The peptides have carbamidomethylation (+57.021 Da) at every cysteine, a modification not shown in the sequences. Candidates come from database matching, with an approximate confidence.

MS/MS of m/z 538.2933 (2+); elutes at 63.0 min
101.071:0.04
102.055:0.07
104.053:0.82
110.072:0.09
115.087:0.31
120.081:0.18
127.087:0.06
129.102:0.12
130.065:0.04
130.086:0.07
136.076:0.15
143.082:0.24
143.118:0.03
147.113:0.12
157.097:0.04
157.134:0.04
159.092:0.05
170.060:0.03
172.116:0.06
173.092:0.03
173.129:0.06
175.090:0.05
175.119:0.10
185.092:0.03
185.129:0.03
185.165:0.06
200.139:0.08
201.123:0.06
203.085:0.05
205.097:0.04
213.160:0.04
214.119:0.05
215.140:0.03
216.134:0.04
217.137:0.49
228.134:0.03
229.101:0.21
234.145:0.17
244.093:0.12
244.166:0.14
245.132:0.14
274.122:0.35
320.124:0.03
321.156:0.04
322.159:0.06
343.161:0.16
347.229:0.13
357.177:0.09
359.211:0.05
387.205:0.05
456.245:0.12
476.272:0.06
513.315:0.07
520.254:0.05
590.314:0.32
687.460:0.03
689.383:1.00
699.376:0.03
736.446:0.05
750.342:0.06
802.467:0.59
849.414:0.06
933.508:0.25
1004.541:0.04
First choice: AAMIVNQ[Deamidated]LSK (very likely)
Elemental formula: C46H82N12O15S; Mass error: -2.1 ppm; Explained intensity: 75%; Bond coverage: 9 of 9; Protein: Junction plakoglobin (JUP, P14923); Protein positions: 162-171; Stretches of unproven order: none
Fragment assignments:
689.383: y6
104.053: Imm-M
802.467: y7
217.137: int MI-CO
274.122: b3
590.314: y5
115.087: a2
933.508: y8
143.082: b2
234.145: y2
343.161: int VNQ[Deamidated]
245.132: int MI
347.229: y3
147.113: y1
456.245: int IVNQ[Deamidated]
129.102: y1-H2O
244.093: int NQ[Deamidated]
357.177: int NQ[Deamidated]L
130.086: y1-NH3
201.123: int LS
185.165: int IV-CO
476.272: y4
173.129: int LS-CO
175.090: int AM-CO
214.119: int VN
203.085: int AM
387.205: b4
359.211: a4
1004.541: y9
213.160: int IV
216.134: y2-H2O

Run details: The sample was taken from Homo sapiens. Sample conditions: material: saliva; clinical group: healthy; fraction: 2. The protease here was trypsin. Acquired with HCD fragmentation.